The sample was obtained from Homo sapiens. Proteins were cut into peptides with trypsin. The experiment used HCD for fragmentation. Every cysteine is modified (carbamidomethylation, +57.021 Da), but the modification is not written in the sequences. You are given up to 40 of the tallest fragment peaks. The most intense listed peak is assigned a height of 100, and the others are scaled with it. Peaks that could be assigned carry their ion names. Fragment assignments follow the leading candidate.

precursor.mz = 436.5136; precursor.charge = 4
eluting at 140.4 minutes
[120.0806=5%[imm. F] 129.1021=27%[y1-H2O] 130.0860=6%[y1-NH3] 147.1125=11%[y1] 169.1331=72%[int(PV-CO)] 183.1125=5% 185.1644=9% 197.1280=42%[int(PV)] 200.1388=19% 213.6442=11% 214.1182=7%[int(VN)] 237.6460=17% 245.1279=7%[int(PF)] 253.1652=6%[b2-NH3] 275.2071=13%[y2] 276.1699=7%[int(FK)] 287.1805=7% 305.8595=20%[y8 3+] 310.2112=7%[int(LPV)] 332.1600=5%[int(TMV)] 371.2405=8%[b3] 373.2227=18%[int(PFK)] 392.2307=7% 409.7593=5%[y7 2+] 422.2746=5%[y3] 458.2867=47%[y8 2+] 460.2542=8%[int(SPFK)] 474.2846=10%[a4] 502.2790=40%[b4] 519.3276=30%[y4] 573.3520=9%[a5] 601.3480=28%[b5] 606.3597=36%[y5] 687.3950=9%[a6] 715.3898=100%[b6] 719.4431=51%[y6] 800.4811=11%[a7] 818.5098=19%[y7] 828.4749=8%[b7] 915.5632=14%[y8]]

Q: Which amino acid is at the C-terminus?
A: K (lysine).

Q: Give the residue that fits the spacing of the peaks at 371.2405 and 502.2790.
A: The peaks are 131.0385 apart, matching methionine (M) with residue mass 131.0405.

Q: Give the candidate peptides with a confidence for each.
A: IRTMVNLPVISPFKK
Match confidence: almost certain

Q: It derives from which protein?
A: Inositol-trisphosphate 3-kinase A (ITPKA, P23677), residues 170 to 184.

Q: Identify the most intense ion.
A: m/z 715.3898 = b6; the first 6 residues (IRTMVN), charge 1+.